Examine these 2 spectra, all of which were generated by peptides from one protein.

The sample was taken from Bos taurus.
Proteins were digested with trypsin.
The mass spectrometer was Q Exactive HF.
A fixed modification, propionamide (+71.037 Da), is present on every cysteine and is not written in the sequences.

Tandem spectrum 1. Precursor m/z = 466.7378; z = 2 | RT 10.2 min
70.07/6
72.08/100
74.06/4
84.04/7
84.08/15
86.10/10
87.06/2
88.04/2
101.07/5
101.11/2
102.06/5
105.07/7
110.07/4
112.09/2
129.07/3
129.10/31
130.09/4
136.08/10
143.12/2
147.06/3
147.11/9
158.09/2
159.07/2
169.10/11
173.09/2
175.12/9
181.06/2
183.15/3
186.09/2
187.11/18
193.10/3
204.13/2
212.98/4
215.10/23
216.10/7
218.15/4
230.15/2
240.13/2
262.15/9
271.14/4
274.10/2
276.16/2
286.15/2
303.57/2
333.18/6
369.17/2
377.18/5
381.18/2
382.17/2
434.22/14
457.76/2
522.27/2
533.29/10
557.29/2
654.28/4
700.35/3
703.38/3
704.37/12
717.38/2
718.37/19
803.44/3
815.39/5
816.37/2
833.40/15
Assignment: VDGQVTGEK
Conf.: 0.99
Peaks accounted for: {"imm(V)": 72.08, "imm(T)": 74.06, "imm(E-H2O)": 84.04, "imm(K-NH3)": 84.08, "imm(D)": 88.04, "imm(Q)": 101.07, "imm(K)": 101.11, "imm(E)": 102.06, "y1-H2O+": 129.10, "y1-NH3+": 130.09, "y1+": 147.11, "int. GQ-CO": 158.09, "int. TG": 159.07, "int. GQ": 186.09, "a2+": 187.11, "b2+": 215.10, "y2+": 276.16, "y3+": 333.18, "b4-H2O+": 382.17, "y4+": 434.22, "y5+": 533.29, "y7-H2O+": 700.35, "y7+": 718.37, "y8-H2O+": 815.39, "y8-NH3+": 816.37, "y8+": 833.40}

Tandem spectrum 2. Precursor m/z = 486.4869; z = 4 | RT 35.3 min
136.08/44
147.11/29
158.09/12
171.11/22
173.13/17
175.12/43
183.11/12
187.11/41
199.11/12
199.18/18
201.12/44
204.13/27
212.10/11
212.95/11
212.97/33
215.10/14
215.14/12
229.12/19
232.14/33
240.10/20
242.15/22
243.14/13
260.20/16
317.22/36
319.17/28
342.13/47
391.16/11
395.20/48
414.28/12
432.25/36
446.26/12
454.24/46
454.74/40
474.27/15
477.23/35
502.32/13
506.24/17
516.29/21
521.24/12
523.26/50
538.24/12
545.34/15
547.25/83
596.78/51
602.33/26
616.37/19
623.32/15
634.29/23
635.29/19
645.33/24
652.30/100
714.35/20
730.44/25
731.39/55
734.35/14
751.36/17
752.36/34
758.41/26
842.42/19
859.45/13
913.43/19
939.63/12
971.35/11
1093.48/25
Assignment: SKHNGVEPEDVVEQYGR
Conf.: 0.99
Peaks accounted for: {"imm(Y)": 136.08, "y1-NH3+": 158.09, "y1+": 175.12, "b2-NH3+": 199.11, "y2+": 232.14, "int. PED": 342.13, "y3+": 395.20, "y4-NH3+": 506.24, "y4+": 523.26, "b10-H2O++": 538.24, "b10++": 547.25, "b11++": 596.78, "b6+": 623.32, "y5-H2O+": 634.29, "y5+": 652.30, "b7-H2O+": 734.35, "y6+": 751.36, "b7+": 752.36, "b10+": 1093.48}

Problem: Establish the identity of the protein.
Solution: leucine--tRNA ligase (LARS2, E1B768).

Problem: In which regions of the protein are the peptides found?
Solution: VDGQVTGEK (287-295), SKHNGVEPEDVVEQYGR (643-659).

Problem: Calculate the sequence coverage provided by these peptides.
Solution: 26 of 903 residues; coverage 3%.